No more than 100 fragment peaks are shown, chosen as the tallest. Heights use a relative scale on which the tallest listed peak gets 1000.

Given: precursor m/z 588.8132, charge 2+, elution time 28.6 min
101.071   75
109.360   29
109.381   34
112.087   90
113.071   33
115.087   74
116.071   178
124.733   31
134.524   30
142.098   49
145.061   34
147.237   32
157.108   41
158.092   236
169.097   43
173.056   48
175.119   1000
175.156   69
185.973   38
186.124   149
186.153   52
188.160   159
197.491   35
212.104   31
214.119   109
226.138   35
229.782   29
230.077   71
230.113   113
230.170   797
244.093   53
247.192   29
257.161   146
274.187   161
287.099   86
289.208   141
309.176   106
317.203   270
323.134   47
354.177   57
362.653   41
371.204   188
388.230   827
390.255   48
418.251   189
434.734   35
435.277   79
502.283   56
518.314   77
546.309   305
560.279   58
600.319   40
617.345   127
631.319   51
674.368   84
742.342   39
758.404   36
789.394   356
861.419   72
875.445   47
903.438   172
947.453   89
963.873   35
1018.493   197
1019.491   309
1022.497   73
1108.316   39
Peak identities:
175.119	y1
274.187	y2
388.230	y3
560.279	y5
631.319	y6
317.203	b1
418.251	b2
546.309	b3
617.345	b4
674.368	b5
789.394	b6
903.438	b7
157.108	y1-H2O
158.092	y1-NH3
257.161	y2-NH3
371.204	y3-NH3
742.342	y7-NH3
600.319	b4-NH3
289.208	a1
390.255	a2
518.314	a3
875.445	a7
145.061	int. GD-CO
173.056	int. GD
186.124	int. NV-CO
212.104	int. TQ-H2O
214.119	int. NV
230.077	int. DN
230.113	int. TQ
244.093	int. AGD
287.099	int. GDN
101.071	immonium Q
112.087	immonium R-NH3
230.170	whole tag
ID: (tmt)-STQAGDNVR (confident)
Modifications: a TMT 6/10/11-plex tag on the N-terminus | Precursor error: +1.8 ppm | Bond coverage: 8 of 8 | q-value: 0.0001 | Species: Oryctolagus cuniculus | Observed mass: 1175.612 Da

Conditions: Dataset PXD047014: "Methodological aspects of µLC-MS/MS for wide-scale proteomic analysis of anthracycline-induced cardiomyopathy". Sample: Oryctolagus cuniculus. Cleaved with trypsin. The spectra come from Q Exactive, and fragmentation was by HCD.